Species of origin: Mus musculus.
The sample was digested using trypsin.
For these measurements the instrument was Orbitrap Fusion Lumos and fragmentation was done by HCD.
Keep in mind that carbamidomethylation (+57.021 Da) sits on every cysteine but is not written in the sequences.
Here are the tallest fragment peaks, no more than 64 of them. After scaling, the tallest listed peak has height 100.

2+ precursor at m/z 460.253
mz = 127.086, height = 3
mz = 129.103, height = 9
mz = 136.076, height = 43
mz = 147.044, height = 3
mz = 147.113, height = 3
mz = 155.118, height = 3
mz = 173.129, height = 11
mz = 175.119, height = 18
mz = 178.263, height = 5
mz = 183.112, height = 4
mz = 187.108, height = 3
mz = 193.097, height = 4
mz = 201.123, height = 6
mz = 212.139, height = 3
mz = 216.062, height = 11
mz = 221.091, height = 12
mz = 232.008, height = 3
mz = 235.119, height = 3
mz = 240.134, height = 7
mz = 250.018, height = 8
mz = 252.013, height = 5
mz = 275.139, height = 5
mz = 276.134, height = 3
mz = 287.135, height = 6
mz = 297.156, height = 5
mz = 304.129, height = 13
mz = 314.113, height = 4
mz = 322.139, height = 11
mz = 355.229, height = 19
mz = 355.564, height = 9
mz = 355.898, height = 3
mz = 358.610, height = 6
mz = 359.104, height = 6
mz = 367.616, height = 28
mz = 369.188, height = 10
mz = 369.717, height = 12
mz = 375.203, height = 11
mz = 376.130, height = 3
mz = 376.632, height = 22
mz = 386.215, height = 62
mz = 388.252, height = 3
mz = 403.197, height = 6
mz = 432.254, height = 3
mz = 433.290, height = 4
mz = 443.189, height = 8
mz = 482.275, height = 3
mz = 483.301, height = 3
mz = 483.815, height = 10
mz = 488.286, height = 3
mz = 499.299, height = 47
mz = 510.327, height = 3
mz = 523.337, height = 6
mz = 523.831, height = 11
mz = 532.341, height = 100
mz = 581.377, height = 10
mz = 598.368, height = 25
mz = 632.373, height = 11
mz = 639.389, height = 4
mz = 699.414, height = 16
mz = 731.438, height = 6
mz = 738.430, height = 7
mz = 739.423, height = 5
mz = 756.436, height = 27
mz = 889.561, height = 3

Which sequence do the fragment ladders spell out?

The 2+ precursor at m/z 460.253 corresponds to a neutral mass of 918.491 Da.

We read the y series from the C-terminus, starting from water plus a proton (19.018):
y1 175.119: +156.101 = R
y3 386.215: +211.096 = possibly N + P (order not shown)
y4 499.299: +113.084 = L/I
y5 598.368: +99.069 = V
y6 699.414: +101.046 = T
y7 756.436: +57.022 = G
Gap from the last y ion to MH+: 163.06 = Y

Take a proton (1.007) as the start and read the b series from the N-terminus:
b2 221.091: +220.084 = possibly G + Y (order not shown)
b3 322.139: +101.048 = T

These singly charged ions give only part of the sequence: YGTVL{211.096}R. L is written for L/I.

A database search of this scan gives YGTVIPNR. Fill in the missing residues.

211.096 Da is PN, whose residues add up to 211.096.
The peptide's calculated mass is 918.492 Da.

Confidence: almost certain
Interpreted peaks: 136.08 = Imm-Y, 173.13 = internal-TV-CO, 175.12 = y1, 183.11 = internal-TV-H2O, 193.10 = a2, 201.12 = internal-TV, 221.09 = b2, 304.13 = b3-H2O, 322.14 = b3, 369.19 = y3-NH3, 369.72 = y7-H2O(2+), 386.22 = y3, 403.20 = b4-H2O, 482.28 = y4-NH3, 499.30 = y4, 598.37 = y5, 699.41 = y6, 738.43 = y7-H2O, 756.44 = y7